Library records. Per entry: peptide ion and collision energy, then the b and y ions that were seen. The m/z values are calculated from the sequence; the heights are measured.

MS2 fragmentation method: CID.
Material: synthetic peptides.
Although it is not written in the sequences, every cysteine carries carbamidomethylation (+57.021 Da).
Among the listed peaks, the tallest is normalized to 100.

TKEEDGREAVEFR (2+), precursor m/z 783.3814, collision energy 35
  m/z: 230.150; Int: 1 "b2"
  m/z: 322.187; Int: 81 "y2"
  m/z: 359.193; Int: 3 "b3"
  m/z: 451.230; Int: 7 "y3"
  m/z: 473.217; Int: 2 "b8++"
  m/z: 482.254; Int: 69 "y8++"
  m/z: 488.235; Int: 2 "b4"
  m/z: 508.736; Int: 1 "b9++"
  m/z: 539.767; Int: 18 "y9++"
  m/z: 550.298; Int: 5 "y4"
  m/z: 558.270; Int: 1 "b10++"
  m/z: 603.262; Int: 20 "b5"
  m/z: 604.289; Int: 25 "y10++"
  m/z: 621.336; Int: 22 "y5"
  m/z: 622.791; Int: 5 "b11++"
  m/z: 660.284; Int: 4 "b6"
  m/z: 668.810; Int: 9 "y11++"
  m/z: 696.326; Int: 4 "b12++"
  m/z: 732.857; Int: 8 "y12++"
  m/z: 750.378; Int: 18 "y6"
  m/z: 816.385; Int: 7 "b7"
  m/z: 906.479; Int: 1 "y7"
  m/z: 945.427; Int: 13 "b8"
  m/z: 963.501; Int: 37 "y8"
  m/z: 1016.464; Int: 4 "b9"
  m/z: 1078.528; Int: 3 "y9"
  m/z: 1115.533; Int: 8 "b10"
  m/z: 1207.570; Int: 1 "y10"
  m/z: 1244.575; Int: 100 "b11"
  m/z: 1336.613; Int: 1 "y11"
  m/z: 1391.644; Int: 12 "b12"

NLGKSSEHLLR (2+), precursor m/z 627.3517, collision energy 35
  m/z: 175.119; Int: 1 "y1"
  m/z: 228.134; Int: 10 "b2"
  m/z: 285.156; Int: 6 "b3"
  m/z: 288.203; Int: 6 "y2"
  m/z: 294.161; Int: 4 "b6++"
  m/z: 334.198; Int: 2 "y5++"
  m/z: 401.287; Int: 10 "y3"
  m/z: 413.251; Int: 7 "b4"
  m/z: 421.230; Int: 5 "y7++"
  m/z: 427.212; Int: 6 "b8++"
  m/z: 485.277; Int: 12 "y8++"
  m/z: 500.283; Int: 9 "b5"
  m/z: 513.788; Int: 100 "y9++"
  m/z: 538.346; Int: 27 "y4"
  m/z: 540.296; Int: 10 "b10++"
  m/z: 570.330; Int: 39 "y10++"
  m/z: 587.315; Int: 49 "b6"
  m/z: 667.389; Int: 12 "y5"
  m/z: 716.357; Int: 9 "b7"
  m/z: 754.421; Int: 23 "y6"
  m/z: 841.453; Int: 74 "y7"
  m/z: 853.416; Int: 10 "b8"
  m/z: 966.500; Int: 6 "b9"
  m/z: 969.548; Int: 10 "y8"
  m/z: 1026.569; Int: 32 "y9"
  m/z: 1079.584; Int: 11 "b10"
  m/z: 1139.653; Int: 1 "y10"

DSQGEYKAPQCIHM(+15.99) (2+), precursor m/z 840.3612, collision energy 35
  m/z: 303.112; Int: 6 "y2"
  m/z: 331.125; Int: 1 "b3"
  m/z: 388.146; Int: 1 "b4"
  m/z: 416.196; Int: 2 "y3"
  m/z: 440.196; Int: 1 "b8++"
  m/z: 517.189; Int: 5 "b5"
  m/z: 576.227; Int: 5 "y4"
  m/z: 582.270; Int: 2 "y9++"
  m/z: 632.767; Int: 1 "b11++"
  m/z: 646.792; Int: 2 "y10++"
  m/z: 675.302; Int: 6 "y11++"
  m/z: 680.252; Int: 8 "b6"
  m/z: 689.309; Int: 2 "b12++"
  m/z: 704.285; Int: 1 "y5"
  m/z: 739.332; Int: 3 "y12++"
  m/z: 757.838; Int: 17 "b13++"
  m/z: 782.848; Int: 37 "y13++"
  m/z: 801.338; Int: 45 "y6"
  m/z: 808.347; Int: 100 "b7"
  m/z: 872.375; Int: 25 "y7"
  m/z: 879.384; Int: 30 "b8"
  m/z: 976.437; Int: 1 "b9"
  m/z: 1000.470; Int: 11 "y8"
  m/z: 1104.496; Int: 4 "b10"
  m/z: 1163.534; Int: 11 "y9"
  m/z: 1264.526; Int: 3 "b11"
  m/z: 1292.576; Int: 1 "y10"
  m/z: 1349.598; Int: 3 "y11"
  m/z: 1377.610; Int: 14 "b12"
  m/z: 1477.656; Int: 1 "y12"
  m/z: 1514.669; Int: 1 "b13"

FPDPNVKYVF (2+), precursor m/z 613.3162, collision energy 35
  m/z: 245.128; Int: 8 "b2"
  m/z: 265.155; Int: 13 "y2"
  m/z: 328.194; Int: 3 "y5++"
  m/z: 360.155; Int: 30 "b3"
  m/z: 385.216; Int: 1 "y6++"
  m/z: 399.711; Int: 5 "b7++"
  m/z: 428.218; Int: 3 "y3"
  m/z: 433.742; Int: 7 "y7++"
  m/z: 457.208; Int: 17 "b4"
  m/z: 481.243; Int: 28 "b8++"
  m/z: 491.256; Int: 7 "y8++"
  m/z: 530.777; Int: 100 "b9++"
  m/z: 539.782; Int: 67 "y9++"
  m/z: 556.313; Int: 28 "y4"
  m/z: 571.251; Int: 7 "b5"
  m/z: 655.381; Int: 5 "y5"
  m/z: 670.320; Int: 32 "b6"
  m/z: 769.424; Int: 8 "y6"
  m/z: 798.414; Int: 38 "b7"
  m/z: 866.477; Int: 54 "y7"
  m/z: 961.478; Int: 16 "b8"
  m/z: 981.504; Int: 21 "y8"
  m/z: 1060.546; Int: 22 "b9"
  m/z: 1078.557; Int: 3 "y9"

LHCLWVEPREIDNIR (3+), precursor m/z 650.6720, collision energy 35
  m/z: 206.094; Int: 1 "b3++"
  m/z: 251.150; Int: 17 "b2"
  m/z: 259.140; Int: 1 "y4++"
  m/z: 262.636; Int: 1 "b4++"
  m/z: 288.203; Int: 1 "y2"
  m/z: 380.203; Int: 1 "y6++"
  m/z: 402.246; Int: 7 "y3"
  m/z: 405.210; Int: 1 "b6++"
  m/z: 411.181; Int: 6 "b3"
  m/z: 458.254; Int: 1 "y7++"
  m/z: 469.731; Int: 3 "b7++"
  m/z: 506.780; Int: 34 "y8++"
  m/z: 518.258; Int: 1 "b8++"
  m/z: 524.265; Int: 2 "b4"
  m/z: 571.302; Int: 4 "y9++"
  m/z: 596.308; Int: 1 "b9++"
  m/z: 620.836; Int: 6 "y10++"
  m/z: 630.357; Int: 1 "y5"
  m/z: 660.830; Int: 1 "b10++"
  m/z: 710.344; Int: 2 "b5"
  m/z: 713.875; Int: 13 "y11++"
  m/z: 717.372; Int: 1 "b11++"
  m/z: 759.400; Int: 1 "y6"
  m/z: 770.418; Int: 15 "y12++"
  m/z: 774.885; Int: 3 "b12++"
  m/z: 809.413; Int: 3 "b6"
  m/z: 831.906; Int: 1 "b13++"
  m/z: 850.433; Int: 100 "y13++"
  m/z: 888.448; Int: 1 "b14++"
  m/z: 915.501; Int: 1 "y7"
  m/z: 918.962; Int: 1 "y14++"
  m/z: 938.455; Int: 7 "b7"
  m/z: 1012.553; Int: 1 "y8"
  m/z: 1035.508; Int: 1 "b8"

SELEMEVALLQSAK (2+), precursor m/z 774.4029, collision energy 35
  m/z: 217.082; Int: 1 "b2"
  m/z: 218.150; Int: 1 "y2"
  m/z: 305.182; Int: 34 "y3"
  m/z: 330.166; Int: 7 "b3"
  m/z: 415.261; Int: 13 "y8++"
  m/z: 433.241; Int: 56 "y4"
  m/z: 459.209; Int: 12 "b4"
  m/z: 545.302; Int: 1 "y10++"
  m/z: 546.325; Int: 79 "y5"
  m/z: 590.249; Int: 13 "b5"
  m/z: 609.824; Int: 1 "y11++"
  m/z: 659.409; Int: 92 "y6"
  m/z: 666.366; Int: 16 "y12++"
  m/z: 719.292; Int: 27 "b6"
  m/z: 730.446; Int: 100 "y7"
  m/z: 730.887; Int: 100 "y13++"
  m/z: 818.360; Int: 46 "b7"
  m/z: 829.514; Int: 56 "y8"
  m/z: 889.397; Int: 65 "b8"
  m/z: 958.557; Int: 45 "y9"
  m/z: 1002.481; Int: 74 "b9"
  m/z: 1089.597; Int: 42 "y10"
  m/z: 1115.565; Int: 90 "b10"
  m/z: 1218.640; Int: 18 "y11"
  m/z: 1243.624; Int: 38 "b11"
  m/z: 1330.656; Int: 14 "b12"
  m/z: 1331.724; Int: 13 "y12"
  m/z: 1401.693; Int: 6 "b13"

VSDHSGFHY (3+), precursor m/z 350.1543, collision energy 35
  m/z: 160.074; Int: 1 "y2++"
  m/z: 182.081; Int: 4 "y1"
  m/z: 187.108; Int: 3 "b2"
  m/z: 220.100; Int: 2 "b4++"
  m/z: 263.616; Int: 1 "b5++"
  m/z: 292.127; Int: 1 "b6++"
  m/z: 302.135; Int: 1 "b3"
  m/z: 305.635; Int: 3 "y5++"
  m/z: 319.140; Int: 2 "y2"
  m/z: 365.661; Int: 1 "b7++"
  m/z: 374.164; Int: 3 "y6++"
  m/z: 431.678; Int: 18 "y7++"
  m/z: 434.191; Int: 7 "b8++"
  m/z: 439.194; Int: 1 "b4"
  m/z: 466.208; Int: 18 "y3"
  m/z: 475.194; Int: 100 "y8++"
  m/z: 523.230; Int: 1 "y4"
  m/z: 526.226; Int: 1 "b5"
  m/z: 610.262; Int: 2 "y5"
  m/z: 730.315; Int: 1 "b7"
  m/z: 747.321; Int: 1 "y6"

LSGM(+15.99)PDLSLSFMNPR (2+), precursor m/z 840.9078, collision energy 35
  m/z: 258.145; Int: 8 "b3"
  m/z: 272.172; Int: 10 "y2"
  m/z: 386.215; Int: 14 "y3"
  m/z: 405.180; Int: 19 "b4"
  m/z: 432.723; Int: 3 "y7++"
  m/z: 476.239; Int: 6 "y8++"
  m/z: 502.233; Int: 4 "b5"
  m/z: 517.255; Int: 13 "y4"
  m/z: 590.295; Int: 5 "y10++"
  m/z: 617.260; Int: 16 "b6"
  m/z: 638.821; Int: 39 "y11++"
  m/z: 664.324; Int: 20 "y5"
  m/z: 712.339; Int: 35 "y12++"
  m/z: 730.344; Int: 11 "b7"
  m/z: 740.850; Int: 27 "y13++"
  m/z: 751.356; Int: 54 "y6"
  m/z: 784.366; Int: 36 "y14++"
  m/z: 817.376; Int: 27 "b8"
  m/z: 864.440; Int: 22 "y7"
  m/z: 930.460; Int: 16 "b9"
  m/z: 951.472; Int: 43 "y8"
  m/z: 1017.492; Int: 10 "b10"
  m/z: 1064.556; Int: 20 "y9"
  m/z: 1164.561; Int: 3 "b11"
  m/z: 1179.583; Int: 8 "y10"
  m/z: 1276.635; Int: 100 "y11"
  m/z: 1295.601; Int: 8 "b12"
  m/z: 1409.644; Int: 15 "b13"
  m/z: 1480.692; Int: 1 "y13"
  m/z: 1506.697; Int: 6 "b14"
  m/z: 1567.724; Int: 4 "y14"

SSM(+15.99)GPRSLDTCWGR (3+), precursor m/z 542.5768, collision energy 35
  m/z: 175.071; Int: 5 "b2"
  m/z: 175.119; Int: 5 "y1"
  m/z: 232.140; Int: 5 "y2"
  m/z: 289.629; Int: 5 "y4++"
  m/z: 316.645; Int: 2 "b6++"
  m/z: 322.107; Int: 4 "b3"
  m/z: 340.153; Int: 9 "y5++"
  m/z: 360.161; Int: 2 "b7++"
  m/z: 379.128; Int: 4 "b4"
  m/z: 397.666; Int: 2 "y6++"
  m/z: 416.703; Int: 14 "b8++"
  m/z: 418.220; Int: 27 "y3"
  m/z: 454.208; Int: 2 "y7++"
  m/z: 476.181; Int: 3 "b5"
  m/z: 497.724; Int: 3 "y8++"
  m/z: 575.775; Int: 2 "y9++"
  m/z: 578.250; Int: 19 "y4"
  m/z: 604.755; Int: 9 "b11++"
  m/z: 624.301; Int: 23 "y10++"
  m/z: 632.282; Int: 3 "b6"
  m/z: 652.812; Int: 100 "y11++"
  m/z: 679.298; Int: 19 "y5"
  m/z: 697.795; Int: 3 "b12++"
  m/z: 719.314; Int: 3 "b7"
  m/z: 726.306; Int: 72 "b13++"
  m/z: 726.330; Int: 72 "y12++"
  m/z: 769.846; Int: 5 "y13++"
  m/z: 794.325; Int: 27 "y6"
  m/z: 832.398; Int: 5 "b8"
  m/z: 907.409; Int: 1 "y7"
  m/z: 947.425; Int: 4 "b9"
  m/z: 994.441; Int: 1 "y8"
  m/z: 1048.473; Int: 2 "b10"
  m/z: 1208.503; Int: 1 "b11"
  m/z: 1247.595; Int: 1 "y10"